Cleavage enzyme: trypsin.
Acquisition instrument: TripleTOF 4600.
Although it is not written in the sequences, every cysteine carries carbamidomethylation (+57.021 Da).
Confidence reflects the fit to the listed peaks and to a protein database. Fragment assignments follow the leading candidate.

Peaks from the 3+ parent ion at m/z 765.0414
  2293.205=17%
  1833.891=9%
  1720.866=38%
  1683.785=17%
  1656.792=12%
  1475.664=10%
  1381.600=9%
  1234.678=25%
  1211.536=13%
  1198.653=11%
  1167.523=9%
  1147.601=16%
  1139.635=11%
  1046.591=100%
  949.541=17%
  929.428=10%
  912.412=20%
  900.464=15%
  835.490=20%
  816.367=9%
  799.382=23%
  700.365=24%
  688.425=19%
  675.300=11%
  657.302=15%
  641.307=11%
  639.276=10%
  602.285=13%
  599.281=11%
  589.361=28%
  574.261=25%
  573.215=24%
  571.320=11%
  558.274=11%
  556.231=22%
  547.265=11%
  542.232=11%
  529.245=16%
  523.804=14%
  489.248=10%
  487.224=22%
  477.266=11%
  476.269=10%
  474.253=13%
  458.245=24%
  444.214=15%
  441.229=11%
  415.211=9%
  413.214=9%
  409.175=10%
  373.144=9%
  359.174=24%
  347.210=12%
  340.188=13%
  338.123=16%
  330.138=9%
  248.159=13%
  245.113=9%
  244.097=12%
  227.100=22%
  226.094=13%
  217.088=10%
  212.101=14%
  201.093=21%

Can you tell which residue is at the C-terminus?
K = lysine.

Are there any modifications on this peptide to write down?
Yes, as follows: oxidation on M9.

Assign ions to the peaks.
248.159 = y(2), 340.188 = int. PEL, 359.174 = int. PNF, 476.269 = y(4), 487.224 = int. PELM[+15.9949], 523.804 = y(9)^2, 573.215 = b(5), 589.361 = y(5), 675.300 = int. PELM[+15.9949]ST, 688.425 = y(6), 700.365 = int. PNFVIE, 835.490 = y(7), 912.412 = b(8), 949.541 = y(8), 1046.591 = y(9), 1234.678 = y(11), 1720.866 = y(15)

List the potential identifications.
  AEENEPELM[+15.9949]STPNFVIEVTK - high, 99%

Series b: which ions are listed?
b5 and b8.

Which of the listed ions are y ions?
y2, y4, y5, y6, y7, y8, y9, y11 and y15.